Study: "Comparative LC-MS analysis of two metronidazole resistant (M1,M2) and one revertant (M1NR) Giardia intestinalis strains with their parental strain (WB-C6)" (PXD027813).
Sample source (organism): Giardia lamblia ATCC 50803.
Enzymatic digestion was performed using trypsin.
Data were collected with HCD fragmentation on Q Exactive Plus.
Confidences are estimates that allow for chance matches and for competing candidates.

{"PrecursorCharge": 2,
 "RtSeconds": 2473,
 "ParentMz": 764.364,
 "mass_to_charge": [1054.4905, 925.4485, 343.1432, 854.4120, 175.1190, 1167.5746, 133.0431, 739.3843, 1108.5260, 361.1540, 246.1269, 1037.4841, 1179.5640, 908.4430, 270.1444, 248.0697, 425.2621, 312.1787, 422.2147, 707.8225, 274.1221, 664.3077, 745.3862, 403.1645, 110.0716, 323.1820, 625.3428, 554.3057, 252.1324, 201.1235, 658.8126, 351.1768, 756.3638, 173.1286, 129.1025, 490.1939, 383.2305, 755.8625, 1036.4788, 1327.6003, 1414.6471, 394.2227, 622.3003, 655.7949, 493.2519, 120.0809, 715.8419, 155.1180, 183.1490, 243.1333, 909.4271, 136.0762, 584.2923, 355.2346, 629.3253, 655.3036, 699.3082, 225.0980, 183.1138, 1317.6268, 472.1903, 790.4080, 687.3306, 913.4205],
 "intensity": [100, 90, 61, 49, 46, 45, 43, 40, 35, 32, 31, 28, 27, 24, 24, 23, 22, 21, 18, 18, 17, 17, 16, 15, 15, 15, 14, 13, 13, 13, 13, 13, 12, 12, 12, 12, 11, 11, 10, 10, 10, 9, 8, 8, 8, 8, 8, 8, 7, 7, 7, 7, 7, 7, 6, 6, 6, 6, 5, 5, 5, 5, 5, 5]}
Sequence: ISC[Carbamidomethyl]LEADNAELHR, probability 99%
PTMs: carbamidomethylation on C3
Theoretical neutral mass: 1526.7147 Da
Organism: Giardia intestinalis
Measured neutral mass: 1526.713 Da
Stretches of unproven order: none
Peak labels: {"110.0716": "immonium H", "133.0431": "immonium C(cam)", "173.1286": "a2", "175.1190": "y1", "183.1138": "b2-H2O", "201.1235": "b2", "243.1333": "internal LE", "246.1269": "internal C[Carbamidomethyl]L-CO", "248.0697": "internal SC[Carbamidomethyl]", "274.1221": "internal C[Carbamidomethyl]L", "312.1787": "y2", "343.1432": "b3-H2O", "361.1540": "b3", "403.1645": "internal C[Carbamidomethyl]LE", "425.2621": "y3", "490.1939": "internal SC[Carbamidomethyl]LE", "554.3057": "y4", "584.2923": "y10++", "625.3428": "y5", "655.3036": "y11-H2O++", "655.7949": "y11-NH3++", "664.3077": "y11++", "699.3082": "y12-NH3++", "707.8225": "y12++", "739.3843": "y6", "854.4120": "y7", "925.4485": "y8", "1036.4788": "y9-H2O", "1054.4905": "y9", "1167.5746": "y10", "1327.6003": "y11", "1414.6471": "y12"}